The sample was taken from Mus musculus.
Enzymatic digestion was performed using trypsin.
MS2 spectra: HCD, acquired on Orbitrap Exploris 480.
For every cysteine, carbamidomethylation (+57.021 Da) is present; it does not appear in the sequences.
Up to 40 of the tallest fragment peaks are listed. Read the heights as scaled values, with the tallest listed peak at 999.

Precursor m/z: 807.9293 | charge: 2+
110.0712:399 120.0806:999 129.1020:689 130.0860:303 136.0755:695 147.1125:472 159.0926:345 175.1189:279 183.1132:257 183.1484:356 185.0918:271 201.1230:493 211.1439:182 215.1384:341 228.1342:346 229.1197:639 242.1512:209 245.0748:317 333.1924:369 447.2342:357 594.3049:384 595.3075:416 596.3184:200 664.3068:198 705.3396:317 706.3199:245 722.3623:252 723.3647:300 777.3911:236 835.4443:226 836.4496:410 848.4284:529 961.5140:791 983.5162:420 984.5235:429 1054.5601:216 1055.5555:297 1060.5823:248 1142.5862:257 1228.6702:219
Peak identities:
y1 +R: 175.1189
y5: 664.3068
y6 +I: 777.3911
y7 +A: 848.4284
y8 +L: 961.5140
y9 +V: 1060.5823
y11 +PA: 1228.6702
a2: 215.1384
Interpretation: ELSGPAVLAIELCSR (very strong, 99%)
Formula: C69H119N19O23S
Calculated mass: 1613.8447 Da
Bonds covered: 7 of 14
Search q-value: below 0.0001
Protein match: DNA polymerase delta catalytic subunit (Pold1, P52431)
Location: 179-193
Precursor neutral mass: 1613.844 Da
Residues whose order the peaks leave open: E1-G4, P5-A6, E11-S14
Likely interfering peptide: LDENSAFLQFNWK [z=2] - y1 147.1125, b2 229.1197, y2 333.1924, y3 447.2342, y4 594.3049, y5 722.3623, y6 835.4443